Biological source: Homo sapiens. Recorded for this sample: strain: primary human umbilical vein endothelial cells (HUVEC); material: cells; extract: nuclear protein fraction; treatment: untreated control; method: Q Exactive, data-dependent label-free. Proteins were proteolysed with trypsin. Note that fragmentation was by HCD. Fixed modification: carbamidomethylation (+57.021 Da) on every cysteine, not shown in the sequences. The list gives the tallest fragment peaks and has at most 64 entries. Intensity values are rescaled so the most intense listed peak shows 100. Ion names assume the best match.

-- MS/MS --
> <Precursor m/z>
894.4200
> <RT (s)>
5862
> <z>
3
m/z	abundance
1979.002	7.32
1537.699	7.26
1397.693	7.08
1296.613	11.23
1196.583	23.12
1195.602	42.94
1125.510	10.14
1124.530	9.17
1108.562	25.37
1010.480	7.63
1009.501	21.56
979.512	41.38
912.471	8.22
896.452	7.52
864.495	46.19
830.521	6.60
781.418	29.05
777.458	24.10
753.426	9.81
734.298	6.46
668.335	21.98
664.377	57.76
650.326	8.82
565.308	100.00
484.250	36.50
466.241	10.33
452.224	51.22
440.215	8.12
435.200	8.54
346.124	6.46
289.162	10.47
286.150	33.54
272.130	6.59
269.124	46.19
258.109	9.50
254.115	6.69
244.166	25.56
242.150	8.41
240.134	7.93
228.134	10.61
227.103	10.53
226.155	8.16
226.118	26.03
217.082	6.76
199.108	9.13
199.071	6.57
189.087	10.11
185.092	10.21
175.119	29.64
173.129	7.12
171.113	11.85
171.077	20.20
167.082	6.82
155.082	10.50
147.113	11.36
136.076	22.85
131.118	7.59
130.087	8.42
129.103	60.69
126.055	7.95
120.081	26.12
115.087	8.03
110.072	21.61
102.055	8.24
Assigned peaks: 175.12: y1 +R | 289.16: y2 +N | 452.22: y3 +Y | 565.31: y4 +L | 664.38: y5 +V | 777.46: y6 +L | 864.50: y7 +S | 979.51: y8 +D | 1108.56: y9 +E | 1195.60: y10 +S | 1397.69: y12 +TT | 286.15: b2 +ER | 484.25: b4 +PT | 668.34: b6 +PS | 781.42: b7 +L | 896.45: b8 +N[+0.9840] | 1010.48: b9 +N | 1124.53: b10 +N | 435.20: y3-NH3 | 269.12: b2-NH3 | 466.24: b4-H2O | 650.33: b6-H2O | 440.22: b8-NH3^2+ | 102.06: a1 | 753.43: a7 | 167.08: int. PS-H2O | 171.08: int. TS-H2O | 171.11: int. PT-CO | 185.09: int. PS | 189.09: int. TS | 199.07: int. SE-H2O | 199.11: int. PT | 217.08: int. SE | 136.08: Y immonium
What it could be:
  ERPTPSLN[+0.9840]NNCTTSEDSLVLYNR: tentative
  ERPTPSLNNN[+0.9840]CTTSEDSLVLYNR: speculative
  ERPTPSLNN[+0.9840]NCTTSEDSLVLYNR: speculative
Too few site-determining ions to place the modification firmly.
Neutral mass: 2680.238 Da